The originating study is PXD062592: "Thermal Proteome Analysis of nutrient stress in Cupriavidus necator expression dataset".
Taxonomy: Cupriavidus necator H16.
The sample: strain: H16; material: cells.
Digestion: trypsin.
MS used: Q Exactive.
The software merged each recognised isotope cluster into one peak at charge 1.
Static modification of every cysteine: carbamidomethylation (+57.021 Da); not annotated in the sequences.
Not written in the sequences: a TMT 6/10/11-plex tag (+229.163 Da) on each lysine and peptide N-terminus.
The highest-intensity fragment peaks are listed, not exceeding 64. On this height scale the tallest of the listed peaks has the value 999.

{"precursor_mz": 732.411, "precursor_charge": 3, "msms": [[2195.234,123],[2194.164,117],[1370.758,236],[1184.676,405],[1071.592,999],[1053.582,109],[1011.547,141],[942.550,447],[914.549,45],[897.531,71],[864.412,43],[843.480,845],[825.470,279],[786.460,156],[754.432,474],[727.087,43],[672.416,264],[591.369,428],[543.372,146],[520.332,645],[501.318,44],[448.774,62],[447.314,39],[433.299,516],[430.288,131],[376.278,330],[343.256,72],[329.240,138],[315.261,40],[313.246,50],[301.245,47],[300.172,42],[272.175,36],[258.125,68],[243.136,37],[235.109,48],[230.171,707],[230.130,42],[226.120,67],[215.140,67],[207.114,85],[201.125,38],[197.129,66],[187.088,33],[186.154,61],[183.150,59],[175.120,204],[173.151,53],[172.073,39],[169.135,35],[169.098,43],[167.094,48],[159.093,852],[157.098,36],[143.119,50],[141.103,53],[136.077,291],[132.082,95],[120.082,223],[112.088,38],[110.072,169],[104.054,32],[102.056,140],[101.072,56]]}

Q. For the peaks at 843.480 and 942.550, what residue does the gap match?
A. A gap of 99.070 fits valine (V), residue mass 99.068.

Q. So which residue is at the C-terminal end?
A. Residue: lysine (K).

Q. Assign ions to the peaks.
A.
| m/z | ion |
|---|---|
| 102.06 | E immonium |
| 136.08 | Y immonium |
| 157.10 | int GV |
| 159.09 | W immonium |
| 172.07 | int NG |
| 197.13 | int TL-H2O |
| 207.11 | int AY-CO |
| 215.14 | int TL |
| 230.13 | int WA-CO |
| 230.17 | intact tag |
| 235.11 | int AY |
| 243.14 | int LE |
| 258.13 | int WA |
| 272.18 | int IW-CO |
| 300.17 | int IW |
| 301.25 | a1 |
| 329.24 | b1 |
| 376.28 | y1 |
| 430.29 | b2 |
| 433.30 | y2 |
| 520.33 | y3 |
| 543.37 | b3 |
| 591.37 | y4 |
| 672.42 | b4 |
| 754.43 | y5 |
| 786.46 | b5 |
| 825.47 | y6 |
| 843.48 | b6 |
| 914.55 | a7 |
| 942.55 | b7 |
| 1011.55 | y7 |
| 1053.58 | b8-H2O |
| 1071.59 | b8 |
| 1184.68 | b9 |
| 1370.76 | b10 |
| 2195.23 | prec |

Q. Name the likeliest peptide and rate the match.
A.
1. VTLENGVEIWAYASGK | 0.99

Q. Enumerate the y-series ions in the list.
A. y1, y2, y3, y4, y5, y6 and y7.